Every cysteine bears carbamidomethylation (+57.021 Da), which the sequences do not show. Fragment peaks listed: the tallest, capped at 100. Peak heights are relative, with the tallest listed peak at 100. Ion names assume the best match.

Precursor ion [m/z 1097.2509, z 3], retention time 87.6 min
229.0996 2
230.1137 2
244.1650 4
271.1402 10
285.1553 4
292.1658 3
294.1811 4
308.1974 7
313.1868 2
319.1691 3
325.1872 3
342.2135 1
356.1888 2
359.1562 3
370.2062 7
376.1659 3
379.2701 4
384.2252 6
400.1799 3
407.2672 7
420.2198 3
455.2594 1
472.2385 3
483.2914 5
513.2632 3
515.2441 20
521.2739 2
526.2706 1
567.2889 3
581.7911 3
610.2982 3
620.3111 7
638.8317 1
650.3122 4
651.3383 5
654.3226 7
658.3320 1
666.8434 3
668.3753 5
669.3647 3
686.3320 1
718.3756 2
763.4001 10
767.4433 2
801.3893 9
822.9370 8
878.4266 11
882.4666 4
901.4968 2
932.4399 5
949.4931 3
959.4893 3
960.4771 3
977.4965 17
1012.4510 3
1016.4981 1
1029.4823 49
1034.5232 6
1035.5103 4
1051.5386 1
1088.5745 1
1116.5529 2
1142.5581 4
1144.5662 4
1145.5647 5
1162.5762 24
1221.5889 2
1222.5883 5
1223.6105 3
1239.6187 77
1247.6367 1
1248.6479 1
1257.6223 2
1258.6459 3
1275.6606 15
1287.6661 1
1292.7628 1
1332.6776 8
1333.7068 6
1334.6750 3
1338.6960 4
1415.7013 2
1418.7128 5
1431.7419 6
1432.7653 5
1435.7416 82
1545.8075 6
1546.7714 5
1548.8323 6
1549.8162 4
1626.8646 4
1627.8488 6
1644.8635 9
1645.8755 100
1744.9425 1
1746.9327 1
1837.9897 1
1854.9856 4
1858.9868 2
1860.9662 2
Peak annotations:
| m/z | ion |
|---|---|
| 319.17 | y3 |
| 420.22 | y4 |
| 567.29 | y5 |
| 654.32 | y6 |
| 801.39 | y7 |
| 932.44 | y8 |
| 1029.48 | y9 |
| 515.24 | y9^2 |
| 1142.56 | y10 |
| 1239.62 | y11 |
| 620.31 | y11^2 |
| 1338.70 | y12 |
| 1435.74 | y13 |
| 718.38 | y13^2 |
| 1548.83 | y14 |
| 1645.88 | y15 |
| 1744.94 | y16 |
| 1858.99 | y17 |
| 292.17 | b2 |
| 521.27 | b4 |
| 650.31 | b5 |
| 763.40 | b6 |
| 878.43 | b7 |
| 977.50 | b8 |
| 1034.52 | b9 |
| 1162.58 | b10 |
| 581.79 | b10^2 |
| 1275.66 | b11 |
| 1332.68 | b12 |
| 666.84 | b12^2 |
| 1431.74 | b13 |
| 1545.81 | b14 |
| 1644.86 | b15 |
| 822.94 | b15^2 |
| 1854.99 | b17 |
| 1012.45 | y9-17 |
| 1222.59 | y11-17 |
| 1418.71 | y13-17 |
| 959.49 | b8-18 |
| 960.48 | b8-17 |
| 1016.50 | b9-18 |
| 1144.57 | b10-18 |
| 1258.65 | b11-17 |
| 658.33 | b12-17^2 |
| 1626.86 | b15-18 |
| 1627.85 | b15-17 |
| 1837.99 | b17-17 |
| 1549.82 | b29-17^2 |
| 949.49 | a8 |
| 229.10 | internal PM |
| 230.11 | internal TQ |
| 271.14 | internal GVN |
| 285.16 | internal VGQ |
| 294.18 | internal PVP |
| 308.20 | internal PIP |
| 313.19 | internal VNV |
| 359.16 | internal TQE |
| 370.21 | internal GVNV |
| 384.23 | internal IGVN |
| 400.18 | internal DVGQ |
| 407.27 | internal VPIP |
| 472.24 | internal TQEI |
| 1145.56 | b10-18 13C |
Matches:
#1 KYTQEIDVGQIGVNVPIPVPLPMFSFTGSR: 0.99
Mods: none
Molecular formula: C151H237N37O43S
Theoretical neutral mass: 3288.7217 Da
Mass error: +2.8 ppm
Bond coverage: 25 of 29
Species: Dreissena polymorpha
Order not shown by the fragments: K1-Y2, T3-Q4, G28-R30

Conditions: Origin (species): Dreissena polymorpha. Protease for the digest: trypsin. Instrument of acquisition: Q Exactive HF.